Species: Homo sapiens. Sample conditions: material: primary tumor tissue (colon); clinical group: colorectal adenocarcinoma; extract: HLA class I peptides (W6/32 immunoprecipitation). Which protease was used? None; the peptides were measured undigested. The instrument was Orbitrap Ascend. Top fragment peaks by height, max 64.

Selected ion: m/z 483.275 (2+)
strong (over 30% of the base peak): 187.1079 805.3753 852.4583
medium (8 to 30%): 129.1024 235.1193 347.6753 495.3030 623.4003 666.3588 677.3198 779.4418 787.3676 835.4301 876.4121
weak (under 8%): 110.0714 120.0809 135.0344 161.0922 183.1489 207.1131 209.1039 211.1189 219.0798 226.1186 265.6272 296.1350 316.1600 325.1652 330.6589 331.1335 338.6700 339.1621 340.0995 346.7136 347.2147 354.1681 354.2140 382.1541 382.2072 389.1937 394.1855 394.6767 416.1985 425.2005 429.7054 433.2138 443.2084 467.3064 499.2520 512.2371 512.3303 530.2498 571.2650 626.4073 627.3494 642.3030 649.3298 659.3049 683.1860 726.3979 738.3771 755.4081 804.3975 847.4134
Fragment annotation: 852.4583 -> y(8), 187.1079 -> y(2), 835.4301 -> y(8)-NH3, 779.4418 -> b(7), 666.3588 -> internal-PQKPSQ, 354.2140 -> internal-PQK, 738.3771 -> y(7)-NH3, 755.4081 -> y(7), 499.2520 -> y(5), 627.3494 -> y(6), 183.1489 -> a(2)
Sequences that fit:
1. IPQKPSQPA | secure, 99%
Modified residues: none
Backbone bonds with an ion: 5 of 8
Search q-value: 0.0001
From protein: CAP-Gly domain-containing linker protein 1 (CLIP1, P30622)
Protein positions: 167-175
Protein's organism: Homo sapiens
Neutral mass: 964.535 Da
Stretches of unproven order: P5-Q7, P8-A9